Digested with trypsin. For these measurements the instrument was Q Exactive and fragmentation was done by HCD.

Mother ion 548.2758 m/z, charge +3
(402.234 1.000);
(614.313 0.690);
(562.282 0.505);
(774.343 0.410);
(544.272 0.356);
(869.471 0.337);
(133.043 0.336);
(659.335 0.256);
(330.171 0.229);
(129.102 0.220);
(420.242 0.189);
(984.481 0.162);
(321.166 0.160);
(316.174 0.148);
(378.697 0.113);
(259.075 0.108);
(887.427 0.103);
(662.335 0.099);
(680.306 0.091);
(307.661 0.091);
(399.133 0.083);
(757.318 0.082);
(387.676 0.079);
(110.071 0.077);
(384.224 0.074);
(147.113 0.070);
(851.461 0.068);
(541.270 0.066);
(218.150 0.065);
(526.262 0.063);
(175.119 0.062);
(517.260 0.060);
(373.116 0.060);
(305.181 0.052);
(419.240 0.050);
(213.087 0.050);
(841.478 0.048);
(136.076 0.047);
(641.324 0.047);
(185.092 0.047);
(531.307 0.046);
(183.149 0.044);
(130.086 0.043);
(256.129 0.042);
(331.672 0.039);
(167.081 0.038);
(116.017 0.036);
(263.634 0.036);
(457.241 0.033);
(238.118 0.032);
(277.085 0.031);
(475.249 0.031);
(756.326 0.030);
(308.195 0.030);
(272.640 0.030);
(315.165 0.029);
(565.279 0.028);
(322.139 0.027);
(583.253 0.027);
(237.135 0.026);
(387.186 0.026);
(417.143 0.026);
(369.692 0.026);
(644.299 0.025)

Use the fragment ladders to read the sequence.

Precursor neutral mass is 1641.806 Da (m/z 548.2758, charge state 3+).

With water plus a proton (19.018) as the starting point, the y ladder from the C-terminus reads:
y1 147.113: +128.095 = K
y2 218.150: +71.037 = A
y3 305.181: +87.031 = S
y4 402.234: +97.053 = P
y5 517.260: +115.026 = D
y6 614.313: +97.053 = P
y7 774.343: +160.030 = C(+57.02)
y8 887.427: +113.084 = L/I
y9 984.481: +97.054 = P
Gap from the last y ion to MH+: 658.33 = a gap, left open

We read the b series from the N-terminus, starting from a proton (1.007):
b? 475.249: +474.242 = a gap, left open
b? 562.282: +87.033 = S
b? 659.335: +97.053 = P
b? 869.471: +210.136 = a gap that may be L/I + P (this step gives no order)

These steps get as far as (474.242 Da)SPPLC(cam)PDPSAK, leaving the gaps open. Leu and Ile weigh the same, so both are written L.

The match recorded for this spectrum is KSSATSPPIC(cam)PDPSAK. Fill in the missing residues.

KSSAT weighs 474.244, for the gap of 474.242.
Peptide mass: 1641.803 Da (calculated).

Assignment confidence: confident
Fragment assignments: {"y1-H2O": 129.10, "y1-NH3": 130.09, "C(cam) immonium": 133.04, "y1": 147.11, "internal-SP-H2O": 167.08, "internal-SP": 185.09, "internal-PD": 213.09, "y2": 218.15, "internal-PSA-H2O": 238.12, "internal-PSA": 256.13, "b6-H2O++": 272.64, "y3": 305.18, "y6++": 307.66, "internal-PPI": 308.20, "b7-H2O++": 321.17, "b7++": 330.17, "b8-H2O++": 369.69, "internal-C(cam)PD": 373.12, "b8++": 378.70, "y4-H2O": 384.22, "y7++": 387.68, "y4": 402.23, "b5-H2O": 457.24, "b5": 475.25, "y5": 517.26, "y10++": 541.27, "b6-H2O": 544.27, "b6": 562.28, "internal-PPIC(cam)P": 565.28, "internal-PIC(cam)PD": 583.25, "y6": 614.31, "b7-H2O": 641.32, "b7": 659.34, "internal-PPIC(cam)PD": 680.31, "y7-H2O": 756.33, "y7-NH3": 757.32, "y7": 774.34, "a9": 841.48, "b9-H2O": 851.46, "b9": 869.47, "y8": 887.43, "y9": 984.48}